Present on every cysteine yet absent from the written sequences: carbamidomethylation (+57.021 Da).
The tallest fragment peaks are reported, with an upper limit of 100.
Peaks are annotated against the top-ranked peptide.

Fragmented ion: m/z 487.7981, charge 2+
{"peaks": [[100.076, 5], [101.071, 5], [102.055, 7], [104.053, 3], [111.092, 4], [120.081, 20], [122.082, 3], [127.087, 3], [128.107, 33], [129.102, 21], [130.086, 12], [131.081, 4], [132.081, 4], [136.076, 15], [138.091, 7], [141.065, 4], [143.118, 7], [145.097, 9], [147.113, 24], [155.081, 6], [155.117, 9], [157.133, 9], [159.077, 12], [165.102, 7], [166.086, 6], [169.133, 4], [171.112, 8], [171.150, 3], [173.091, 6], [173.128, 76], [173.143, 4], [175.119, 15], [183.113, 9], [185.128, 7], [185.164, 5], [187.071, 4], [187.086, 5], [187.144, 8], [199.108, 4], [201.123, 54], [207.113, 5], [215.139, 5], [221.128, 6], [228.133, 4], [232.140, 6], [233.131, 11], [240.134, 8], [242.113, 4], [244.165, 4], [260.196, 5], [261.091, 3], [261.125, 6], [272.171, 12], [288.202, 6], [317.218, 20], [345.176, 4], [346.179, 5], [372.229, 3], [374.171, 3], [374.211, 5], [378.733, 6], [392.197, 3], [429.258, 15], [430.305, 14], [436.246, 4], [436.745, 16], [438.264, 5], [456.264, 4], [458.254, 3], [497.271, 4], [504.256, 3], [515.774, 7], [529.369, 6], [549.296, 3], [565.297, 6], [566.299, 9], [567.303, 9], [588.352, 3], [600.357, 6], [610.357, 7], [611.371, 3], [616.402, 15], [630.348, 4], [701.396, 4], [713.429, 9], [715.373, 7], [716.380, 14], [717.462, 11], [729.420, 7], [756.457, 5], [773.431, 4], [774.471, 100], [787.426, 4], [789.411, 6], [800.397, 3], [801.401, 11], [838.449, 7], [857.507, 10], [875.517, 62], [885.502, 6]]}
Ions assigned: 129.102 y_1-H2O | 130.086 y_1-NH3 | 131.081 int TG-CO | 141.065 int TG-H2O | 143.118 int LG-CO | 147.113 y_1 | 159.077 int TG | 171.112 int LG | 173.128 a_2 | 183.113 b_2-H2O | 201.123 b_2 | 240.134 b_3-H2O | 260.196 y_2 | 317.218 y_3 | 345.176 int GTSV | 378.733 y_8-H2O²⁺ | 429.258 y_9-H2O²⁺ | 430.305 y_4 | 438.264 y_9²⁺ | 529.369 y_5 | 616.402 y_6 | 756.457 y_8-H2O | 774.471 y_8 | 857.507 y_9-H2O | 875.517 y_9
Suggested sequence: VTGTSVLGIK (99%)
Modified residues: none | Formula: C43H79N11O14 | Calculated mass: 973.5808 Da | Bonds covered: 8 of 9 | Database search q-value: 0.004 | Termini: one end was not made by the enzyme

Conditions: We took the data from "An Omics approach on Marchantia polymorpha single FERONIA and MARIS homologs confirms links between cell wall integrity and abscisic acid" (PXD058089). In terms of species, the sample is from Marchantia polymorpha. Sample details: run type: fraction series; material: thallus with rhizoids; pooled conditions: Tak-1, Tak-2, Mpfer-1, Mpmri-1; extract: strong cation exchange fractionation; fraction: SCX fraction 6. Cleavage enzyme: trypsin. The peptide ions were fragmented by HCD; the mass spectrometer was Q Exactive Plus.